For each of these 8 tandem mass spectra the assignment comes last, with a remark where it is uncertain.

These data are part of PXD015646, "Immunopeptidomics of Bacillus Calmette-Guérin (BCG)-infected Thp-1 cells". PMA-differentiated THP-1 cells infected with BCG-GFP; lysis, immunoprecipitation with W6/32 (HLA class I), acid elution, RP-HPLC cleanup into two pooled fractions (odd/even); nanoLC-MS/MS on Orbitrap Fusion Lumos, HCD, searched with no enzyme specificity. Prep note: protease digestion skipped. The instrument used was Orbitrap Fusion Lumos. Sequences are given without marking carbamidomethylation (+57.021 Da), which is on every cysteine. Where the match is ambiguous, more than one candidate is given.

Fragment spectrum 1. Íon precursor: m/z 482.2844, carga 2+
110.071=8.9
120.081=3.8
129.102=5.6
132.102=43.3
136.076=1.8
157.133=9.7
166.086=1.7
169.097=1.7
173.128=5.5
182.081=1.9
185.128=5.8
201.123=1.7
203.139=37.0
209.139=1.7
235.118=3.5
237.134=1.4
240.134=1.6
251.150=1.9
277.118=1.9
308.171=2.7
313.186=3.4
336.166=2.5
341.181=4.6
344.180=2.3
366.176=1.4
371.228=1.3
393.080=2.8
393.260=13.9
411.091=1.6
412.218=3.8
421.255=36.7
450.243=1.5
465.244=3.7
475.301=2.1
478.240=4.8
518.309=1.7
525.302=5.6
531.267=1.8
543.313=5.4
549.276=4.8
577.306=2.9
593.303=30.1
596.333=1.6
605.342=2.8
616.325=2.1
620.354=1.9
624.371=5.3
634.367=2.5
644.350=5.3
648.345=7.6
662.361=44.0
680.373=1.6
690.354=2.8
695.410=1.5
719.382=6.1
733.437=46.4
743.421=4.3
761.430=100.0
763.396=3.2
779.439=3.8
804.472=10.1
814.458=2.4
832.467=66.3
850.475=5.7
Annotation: 132.102 is y1, 203.139 is y2, 543.313 is y6, 680.373 is y7, 779.439 is y8, 850.475 is y9, 185.128 is b2, 421.255 is b4, 518.309 is b5, 605.342 is b6, 662.361 is b7, 761.430 is b8, 832.467 is b9, 525.302 is y6-H2O, 644.350 is b7-H2O, 743.421 is b8-H2O, 814.458 is b9-H2O, 157.133 is a2, 393.260 is a4, 634.367 is a7, 733.437 is a8, 804.472 is a9, 209.139 is internal VH-CO, 235.118 is internal HP, 237.134 is internal VH, 308.171 is internal AVH, 341.181 is internal PSGV, 412.218 is internal PSGVA, 110.071 is Imm-H
Assignment: LAVHPSGVAL [high, 99%]
Matched intensity: 79%
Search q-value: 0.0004
Protein match: Ubiquitin-like protein ISG15 (ISG15, P05161)
Neutral mass: 962.554 Da
Residues whose order the peaks leave open: none

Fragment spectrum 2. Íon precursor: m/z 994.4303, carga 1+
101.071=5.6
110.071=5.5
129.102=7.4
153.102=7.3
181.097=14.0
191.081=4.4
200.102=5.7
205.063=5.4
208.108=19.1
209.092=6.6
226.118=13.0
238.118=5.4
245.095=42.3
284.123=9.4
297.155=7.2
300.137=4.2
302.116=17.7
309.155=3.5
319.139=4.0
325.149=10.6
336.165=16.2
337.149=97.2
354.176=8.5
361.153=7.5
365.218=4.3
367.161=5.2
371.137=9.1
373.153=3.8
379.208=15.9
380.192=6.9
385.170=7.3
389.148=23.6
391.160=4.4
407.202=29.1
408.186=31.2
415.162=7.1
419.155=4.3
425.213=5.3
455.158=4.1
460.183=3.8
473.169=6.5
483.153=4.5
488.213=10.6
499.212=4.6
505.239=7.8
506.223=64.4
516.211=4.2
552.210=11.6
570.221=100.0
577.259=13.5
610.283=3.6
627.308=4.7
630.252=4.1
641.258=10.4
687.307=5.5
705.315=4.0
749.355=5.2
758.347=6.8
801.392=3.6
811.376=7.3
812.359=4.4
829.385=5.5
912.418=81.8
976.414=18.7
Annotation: 473.169 is y4, 570.221 is y5, 641.258 is y6, 226.118 is b2, 354.176 is b3, 425.213 is b4, 455.158 is y4-H2O, 506.223 is y5-CH4SO, 552.210 is y5-H2O, 577.259 is y6-CH4SO, 705.315 is y7-CH4SO, 407.202 is b4-H2O, 408.186 is b4-NH3, 505.239 is b5-NH3, 749.355 is b8-CH4SO, 101.071 is a1, 976.414 is p-H2O, 297.155 is internal PQA, 302.116 is internal PM[+15.9949]G, 373.153 is internal APM[+15.9949]G, 389.148 is internal PM[+15.9949]GS
Assignment: QPQAPM[+15.9949]GSY [high, 99%]
Matched intensity: 44%
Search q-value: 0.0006
Protein match: Nuclear receptor coactivator 5 (NCOA5, Q9HCD5)
Neutral mass: 993.423 Da
Residues whose order the peaks leave open: Q1-P2, M6-Y9

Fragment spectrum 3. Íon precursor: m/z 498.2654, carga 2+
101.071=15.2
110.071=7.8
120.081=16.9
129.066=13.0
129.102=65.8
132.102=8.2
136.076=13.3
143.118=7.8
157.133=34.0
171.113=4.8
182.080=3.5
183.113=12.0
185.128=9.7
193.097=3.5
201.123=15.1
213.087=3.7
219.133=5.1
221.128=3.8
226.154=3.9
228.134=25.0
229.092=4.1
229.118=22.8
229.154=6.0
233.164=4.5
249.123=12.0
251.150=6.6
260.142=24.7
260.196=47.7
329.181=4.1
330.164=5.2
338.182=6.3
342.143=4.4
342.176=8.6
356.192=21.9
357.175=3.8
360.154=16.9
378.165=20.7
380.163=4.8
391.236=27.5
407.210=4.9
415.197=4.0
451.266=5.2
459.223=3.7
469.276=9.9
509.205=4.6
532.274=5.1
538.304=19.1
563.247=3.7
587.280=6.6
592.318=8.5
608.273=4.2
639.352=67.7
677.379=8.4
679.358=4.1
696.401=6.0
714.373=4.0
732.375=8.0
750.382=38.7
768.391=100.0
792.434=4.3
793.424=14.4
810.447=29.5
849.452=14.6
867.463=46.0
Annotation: 132.102 is y1, 260.196 is y2, 391.236 is y3, 538.304 is y4, 639.352 is y5, 768.391 is y6, 867.463 is y7, 129.066 is b2, 228.134 is b3, 357.175 is b4, 750.382 is y6-H2O, 849.452 is y7-H2O, 587.280 is b6-H2O, 101.071 is a2, 329.181 is a4, 143.118 is internal AV-CO, 171.113 is internal AV, 201.123 is internal VE-CO, 221.128 is internal TF-CO, 229.118 is internal VE, 249.123 is internal TF, 260.142 is internal MK, 330.164 is internal VET, 360.154 is internal ETF-H2O, 378.165 is internal ETF, 380.163 is internal TFM, 407.210 is internal FMK, 509.205 is internal ETFM, 120.081 is Imm-F
Assignment: GAVETFMKL [high, 99%]
Matched intensity: 63%
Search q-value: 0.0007
Protein match: Integrator complex subunit 6 (INTS6, Q9UL03)
Neutral mass: 994.516 Da
Residues whose order the peaks leave open: G1-A2

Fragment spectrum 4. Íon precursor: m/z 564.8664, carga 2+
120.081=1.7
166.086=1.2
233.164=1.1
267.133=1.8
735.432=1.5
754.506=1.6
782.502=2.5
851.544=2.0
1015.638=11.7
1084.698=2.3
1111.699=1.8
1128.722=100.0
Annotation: 851.544 is y7-NH3, 782.502 is b6-NH3, 233.164 is a2, 1128.722 is p, 120.081 is Imm-F
Assignment: FLLRRIPTL [low, 60%]
Neutral mass: 1127.718 Da

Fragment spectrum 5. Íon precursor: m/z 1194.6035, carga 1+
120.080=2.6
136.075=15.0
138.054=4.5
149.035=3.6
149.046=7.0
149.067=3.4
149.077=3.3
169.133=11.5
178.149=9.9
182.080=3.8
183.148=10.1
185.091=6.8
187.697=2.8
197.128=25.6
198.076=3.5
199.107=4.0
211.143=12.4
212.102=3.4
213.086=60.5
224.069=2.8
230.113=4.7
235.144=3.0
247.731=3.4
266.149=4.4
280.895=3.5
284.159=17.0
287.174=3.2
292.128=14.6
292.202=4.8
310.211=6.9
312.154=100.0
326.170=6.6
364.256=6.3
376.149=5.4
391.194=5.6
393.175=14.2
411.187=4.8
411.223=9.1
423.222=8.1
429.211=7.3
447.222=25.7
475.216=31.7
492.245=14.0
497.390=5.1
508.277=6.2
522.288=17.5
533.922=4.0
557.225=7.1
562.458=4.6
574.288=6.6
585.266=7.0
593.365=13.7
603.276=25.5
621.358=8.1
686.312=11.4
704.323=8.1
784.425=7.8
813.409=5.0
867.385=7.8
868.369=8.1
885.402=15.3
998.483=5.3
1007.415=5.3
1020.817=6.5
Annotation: 182.080 is y1, 411.187 is y3, 885.402 is y7, 998.483 is y8, 197.128 is b2, 310.211 is b3, 522.288 is b5, 621.358 is b6, 784.425 is b7, 393.175 is y3-H2O, 867.385 is y7-H2O, 868.369 is y7-NH3, 169.133 is a2, 593.365 is a6, 312.154 is internal PDV, 326.170 is internal IPD, 391.194 is internal VYQ, 423.222 is internal PIPD, 475.216 is internal PDVY, 492.245 is internal VYQT, 603.276 is internal PDVYQ, 704.323 is internal PDVYQT, 136.075 is Imm-Y
Assignment: VPIPDVYQTY [high, 99%]
Matched intensity: 53%
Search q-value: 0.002
Protein match: RNA-binding protein 47 (RBM47, A0AV96)
Neutral mass: 1193.596 Da
Residues whose order the peaks leave open: V1-P2, P4-D5, Q8-T9

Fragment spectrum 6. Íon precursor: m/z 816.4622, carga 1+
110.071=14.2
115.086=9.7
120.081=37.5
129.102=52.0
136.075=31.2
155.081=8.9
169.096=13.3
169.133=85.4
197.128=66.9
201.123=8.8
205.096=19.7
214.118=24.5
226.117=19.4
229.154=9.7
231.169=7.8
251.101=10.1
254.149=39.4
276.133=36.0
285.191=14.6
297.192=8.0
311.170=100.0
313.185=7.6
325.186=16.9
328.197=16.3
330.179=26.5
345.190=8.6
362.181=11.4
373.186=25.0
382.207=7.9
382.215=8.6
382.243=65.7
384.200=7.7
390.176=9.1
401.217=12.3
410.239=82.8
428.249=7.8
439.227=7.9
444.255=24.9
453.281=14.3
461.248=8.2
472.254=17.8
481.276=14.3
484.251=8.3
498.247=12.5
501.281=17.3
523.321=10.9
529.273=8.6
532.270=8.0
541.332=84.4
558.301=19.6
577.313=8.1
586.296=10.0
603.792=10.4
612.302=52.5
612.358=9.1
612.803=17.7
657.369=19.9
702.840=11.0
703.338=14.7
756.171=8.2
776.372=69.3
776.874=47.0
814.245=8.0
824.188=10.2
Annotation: 231.169 is y2, 541.332 is y6, 205.096 is b2, 276.133 is b3, 373.186 is b4, 472.254 is b5, 529.273 is b6, 586.296 is b7, 345.190 is a4, 444.255 is a5, 501.281 is a6, 558.301 is a7, 120.081 is Imm-F
Assignment: FGAPVGGVL [high, 99%]
Matched intensity: 21%
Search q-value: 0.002
Protein match: H(+)/Cl(-) exchange transporter 7 (CLCN7, P51798)
Neutral mass: 815.455 Da
Residues whose order the peaks leave open: F1-G2, V8-L9

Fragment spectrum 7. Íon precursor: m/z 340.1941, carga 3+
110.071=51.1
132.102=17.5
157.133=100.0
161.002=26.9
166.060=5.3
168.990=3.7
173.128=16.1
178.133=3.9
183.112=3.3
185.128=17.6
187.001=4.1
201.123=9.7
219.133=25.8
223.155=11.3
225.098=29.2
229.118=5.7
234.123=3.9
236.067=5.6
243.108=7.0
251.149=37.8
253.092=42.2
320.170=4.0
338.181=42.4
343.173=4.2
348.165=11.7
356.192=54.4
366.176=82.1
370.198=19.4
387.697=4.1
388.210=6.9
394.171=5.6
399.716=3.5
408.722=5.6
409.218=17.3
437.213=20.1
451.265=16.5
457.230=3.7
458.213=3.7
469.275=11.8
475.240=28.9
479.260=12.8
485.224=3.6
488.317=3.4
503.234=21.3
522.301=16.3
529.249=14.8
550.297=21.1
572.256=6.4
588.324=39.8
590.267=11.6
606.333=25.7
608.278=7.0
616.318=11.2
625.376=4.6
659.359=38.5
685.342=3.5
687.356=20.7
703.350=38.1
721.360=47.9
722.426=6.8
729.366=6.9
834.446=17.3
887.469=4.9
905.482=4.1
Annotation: 132.102 is y1, 219.133 is y2, 356.192 is y3, 469.275 is y4, 606.333 is y5, 721.360 is y6, 834.446 is y7, 905.482 is y8, 185.128 is b2, 550.297 is b5, 887.469 is b8, 201.123 is y2-H2O, 338.181 is y3-H2O, 451.265 is y4-H2O, 588.324 is y5-H2O, 703.350 is y6-H2O, 408.722 is y7-H2O^2, 157.133 is a2, 522.301 is a5, 223.155 is internal HL-CO, 225.098 is internal HS, 229.118 is internal LD, 251.149 is internal HL, 253.092 is internal DH, 366.176 is internal LDH, 388.210 is internal HLH, 437.213 is internal ALDH, 475.240 is internal HLHS, 479.260 is internal LDHL, 503.234 is internal DHLH, 110.071 is Imm-H
Assignment: LALDHLHSL [high, 99%]
Matched intensity: 75%
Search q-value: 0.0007
Neutral mass: 1017.560 Da
Residues whose order the peaks leave open: none

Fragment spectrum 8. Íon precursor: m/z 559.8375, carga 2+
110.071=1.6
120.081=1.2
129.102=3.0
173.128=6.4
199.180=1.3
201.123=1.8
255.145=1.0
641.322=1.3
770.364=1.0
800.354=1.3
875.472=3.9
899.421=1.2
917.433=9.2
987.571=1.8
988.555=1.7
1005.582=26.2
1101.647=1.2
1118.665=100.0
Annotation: 1005.582 is y8, 987.571 is b8, 875.472 is y7-NH3, 988.555 is y8-NH3, 199.180 is a2, 1118.665 is p, 120.081 is Imm-F
Assignment: ILAERTFRL [fairly high, 90%]
Matched intensity: 82%
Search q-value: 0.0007
Protein match: TBC1 domain family member 8 (TBC1D8, O95759)
Neutral mass: 1117.660 Da
Residues whose order the peaks leave open: L2-R8